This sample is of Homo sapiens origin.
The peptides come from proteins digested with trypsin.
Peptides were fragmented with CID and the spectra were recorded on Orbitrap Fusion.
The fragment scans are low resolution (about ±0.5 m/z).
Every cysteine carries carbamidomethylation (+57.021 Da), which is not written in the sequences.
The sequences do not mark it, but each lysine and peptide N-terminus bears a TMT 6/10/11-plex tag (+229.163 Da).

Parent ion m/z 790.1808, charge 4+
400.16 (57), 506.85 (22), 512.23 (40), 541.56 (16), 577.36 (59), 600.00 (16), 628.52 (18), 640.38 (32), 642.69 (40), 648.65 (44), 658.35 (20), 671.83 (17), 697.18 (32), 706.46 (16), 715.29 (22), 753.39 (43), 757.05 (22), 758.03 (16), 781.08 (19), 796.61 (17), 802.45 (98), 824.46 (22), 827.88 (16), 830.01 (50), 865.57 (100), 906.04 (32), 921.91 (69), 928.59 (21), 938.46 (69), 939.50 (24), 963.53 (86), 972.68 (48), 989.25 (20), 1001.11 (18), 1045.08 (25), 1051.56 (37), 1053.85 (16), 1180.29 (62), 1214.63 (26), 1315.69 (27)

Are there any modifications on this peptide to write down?
No, none.

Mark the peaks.
  512.23 y4
  640.38 y5 +Q
  753.39 y6 +L
  824.46 y7 +A
  938.46 y8 +N
  1051.56 y9 +L
  1214.63 y10 +Y
  1315.69 y11 +T
  658.35 y11++
  1180.29 y21++
  400.16 b3++ +KPD
  506.85 b5++ +VN
  600.00 b6++ +W
  628.52 b7++ +G
  671.83 b8++ +S
  830.01 b11++ +STQ
  865.57 b12++ +A
  921.91 b13++ +L
  972.68 b14++ +T
  1053.85 b15++ +Y
  928.59 b21+++
  963.53 b14-H2O++
  1045.08 b15-H2O++
  715.29 b9++ or y12++
  939.50 y8 isotope

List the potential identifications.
{"KPDVNWGSSTQALTYLNALQHSIR": "near certain, 99%"}

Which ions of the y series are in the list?
y4, y5, y6, y7, y8, y9, y10, y11 and y21.

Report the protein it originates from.
Solute carrier family 12 member 2 (SLC12A2, P55011), residues 753 to 776.

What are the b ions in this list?
b3, b5, b6, b7, b8, b11, b12, b13, b14, b15 and b21.

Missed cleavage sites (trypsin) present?
None.